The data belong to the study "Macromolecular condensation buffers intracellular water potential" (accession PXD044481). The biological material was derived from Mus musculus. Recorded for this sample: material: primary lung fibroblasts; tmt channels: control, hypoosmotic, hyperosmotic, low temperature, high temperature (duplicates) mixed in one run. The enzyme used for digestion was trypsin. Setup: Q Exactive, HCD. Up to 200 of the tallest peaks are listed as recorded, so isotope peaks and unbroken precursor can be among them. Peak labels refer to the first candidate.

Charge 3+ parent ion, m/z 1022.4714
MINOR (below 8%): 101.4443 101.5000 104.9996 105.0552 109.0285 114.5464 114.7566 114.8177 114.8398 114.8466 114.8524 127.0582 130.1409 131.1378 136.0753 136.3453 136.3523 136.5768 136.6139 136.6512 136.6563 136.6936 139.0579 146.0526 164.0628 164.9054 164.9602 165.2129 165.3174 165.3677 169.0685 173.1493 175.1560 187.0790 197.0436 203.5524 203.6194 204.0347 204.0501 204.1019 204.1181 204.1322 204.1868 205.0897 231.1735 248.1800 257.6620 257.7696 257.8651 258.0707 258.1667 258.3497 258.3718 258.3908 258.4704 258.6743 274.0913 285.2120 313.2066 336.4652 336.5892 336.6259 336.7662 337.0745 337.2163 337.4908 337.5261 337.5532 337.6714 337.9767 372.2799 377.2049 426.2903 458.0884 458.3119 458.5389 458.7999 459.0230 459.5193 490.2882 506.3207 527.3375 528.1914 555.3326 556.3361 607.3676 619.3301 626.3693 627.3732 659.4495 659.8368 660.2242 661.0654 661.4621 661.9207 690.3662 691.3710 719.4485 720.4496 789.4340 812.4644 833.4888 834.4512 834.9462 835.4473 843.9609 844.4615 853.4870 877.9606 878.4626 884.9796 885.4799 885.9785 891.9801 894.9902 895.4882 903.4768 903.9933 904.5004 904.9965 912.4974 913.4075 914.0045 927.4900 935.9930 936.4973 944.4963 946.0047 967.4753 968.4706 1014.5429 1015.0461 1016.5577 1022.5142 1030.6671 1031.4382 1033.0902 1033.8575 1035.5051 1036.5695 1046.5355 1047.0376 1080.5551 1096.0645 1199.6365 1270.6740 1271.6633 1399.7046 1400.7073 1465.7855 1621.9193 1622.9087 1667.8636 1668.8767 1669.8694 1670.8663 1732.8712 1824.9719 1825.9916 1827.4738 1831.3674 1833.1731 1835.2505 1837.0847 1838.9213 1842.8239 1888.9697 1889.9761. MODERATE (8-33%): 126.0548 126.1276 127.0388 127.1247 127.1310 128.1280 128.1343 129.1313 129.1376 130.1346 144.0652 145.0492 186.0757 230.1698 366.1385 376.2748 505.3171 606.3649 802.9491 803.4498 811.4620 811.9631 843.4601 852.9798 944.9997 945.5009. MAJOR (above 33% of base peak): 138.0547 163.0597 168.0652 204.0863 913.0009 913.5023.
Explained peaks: oxonium HexNAc (204.0863) | oxonium HexNAc fragment (138.0547) | oxonium HexNAc-2H2O (168.0652) | oxonium HexNAc-H2O (186.0757) | Y1++ isotope (945.5009) | Y1++ (944.9997) | tag reporter (128.1343) | intact tag (230.1698) | tag reporter (129.1313) | y1 (376.2748) | tag reporter (127.1310) | tag reporter (126.1276) | tag reporter (129.1376) | y3 (606.3649) | tag reporter (130.1346) | tag reporter (128.1280) | y2 (505.3171) | tag reporter (127.1247) | oxonium HexHexNAc (366.1385) | oxonium HexNAc fragment (144.0652) | Y0++ (843.4601) | b3-CH4SO (555.3326) | Y0++ isotope (843.9609) | y4 (719.4485) | b4-CH4SO (626.3693) | b1 (377.2049) | Y1++ 2nd isotope (946.0047) | oxonium HexNAc fragment isotope (139.0579) | b4 (690.3662) | tag reporter (130.1409) | b3 (619.3301) | b5-CH4SO (789.4340) | imm. Y (136.0753) | oxonium HexNAc-2H2O isotope (169.0685) | b2-CH4SO (426.2903) | tag reporter (131.1378) | b6 (967.4753) | b6-CH4SO (903.4768) | oxonium HexNAc-H2O isotope (187.0790) | Y2++ isotope (1047.0376) | Y0++ 2nd isotope (844.4615) | Y2++ (1046.5355) | y3 isotope (607.3676) | b2 (490.2882) | b7-CH4SO (1016.5577) | y2 isotope (506.3207) | y5 (833.4888) | b4 isotope (691.3710) | y4 isotope (720.4496) | oxonium Hex2HexNAc (528.1914) | b4-CH4SO isotope (627.3732) | b3-CH4SO isotope (556.3361) | b6 isotope (968.4706) | intact tag isotope (231.1735)
Peptide call: (+229.16)-M(+15.99)LEAYN(+1378.48)LTEK(+229.16) isolated at M+1 (good, 90%)
PTMs: a TMT 6/10/11-plex tag on the N-terminus, oxidation on M1, an N-glycan of composition HexNAc2Hex6 on N6 and a TMT 6/10/11-plex tag on K10
Calculated monoisotopic mass: 3063.3868 Da
Matched intensity: 53%
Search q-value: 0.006
Protein: Collagen alpha-1(XII) chain (Col12a1, Q60847)
Residues: 2525-2534
Organism: Mus musculus
Precursor neutral mass: 3064.392 Da (M+1 peak)
Residues whose order the peaks leave open: none